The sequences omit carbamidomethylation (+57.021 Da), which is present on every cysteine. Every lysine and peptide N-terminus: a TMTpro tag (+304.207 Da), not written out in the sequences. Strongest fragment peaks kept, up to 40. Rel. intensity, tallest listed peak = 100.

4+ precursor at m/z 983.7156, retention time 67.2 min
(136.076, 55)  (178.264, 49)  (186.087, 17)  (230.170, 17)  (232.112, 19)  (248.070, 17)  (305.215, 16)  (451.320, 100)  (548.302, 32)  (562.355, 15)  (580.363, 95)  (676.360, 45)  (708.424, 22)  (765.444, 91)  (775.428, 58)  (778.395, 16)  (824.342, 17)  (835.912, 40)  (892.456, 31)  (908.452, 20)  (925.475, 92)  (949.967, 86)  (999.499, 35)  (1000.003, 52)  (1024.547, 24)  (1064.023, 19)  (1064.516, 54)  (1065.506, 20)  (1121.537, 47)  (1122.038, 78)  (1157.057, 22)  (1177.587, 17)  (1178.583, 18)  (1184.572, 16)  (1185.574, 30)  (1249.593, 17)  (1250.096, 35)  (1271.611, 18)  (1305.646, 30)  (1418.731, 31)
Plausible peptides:
1. QDGAVCELQIHDLDVEDAGQYSCVCGQEK (confidence 0.99)
Molecular formula: C151[13C]14H261N41[15N]4O59S3
Mass error: +0.3 ppm
Explained intensity: 88%
Cleavages seen: 24 of 28
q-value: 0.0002
From protein: Obscurin (Obscn, A2AAJ9)
Protein's organism: Mus musculus
Fragment matches: 451.320 is y1, 580.363 is y2, 708.424 is y3, 765.444 is y4, 925.475 is y5, 1024.547 is y6, 1184.572 is y7, 1271.611 is y8, 548.302 is b2, 676.360 is b4, 775.428 is b5, 1177.587 is b8, 1305.646 is b9, 1418.731 is b10, 778.395 is b11^2, 835.912 is b12^2, 892.456 is b13^2, 949.967 is b14^2, 999.499 is b15^2, 1064.023 is b16^2, 1121.537 is b17^2, 1157.057 is b18^2, 1185.574 is b19^2, 1249.593 is b20^2, 562.355 is y2-H2O, 908.452 is y5-NH3, 186.087 is internal-GQ, 248.070 is internal-SC, 136.076 is immonium Y, 305.215 is whole tag, 1000.003 is b15^2 13C, 1122.038 is b17^2 13C, 1178.583 is b8 13C, 1250.096 is b20^2 13C

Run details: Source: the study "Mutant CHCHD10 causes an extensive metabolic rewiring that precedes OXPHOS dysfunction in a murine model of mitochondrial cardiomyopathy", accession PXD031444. Organism of origin: Mus musculus. The sample: material: heart. Protein digestion was performed with trypsin. Tandem mass spectra were obtained on Orbitrap Fusion Lumos by means of HCD fragmentation.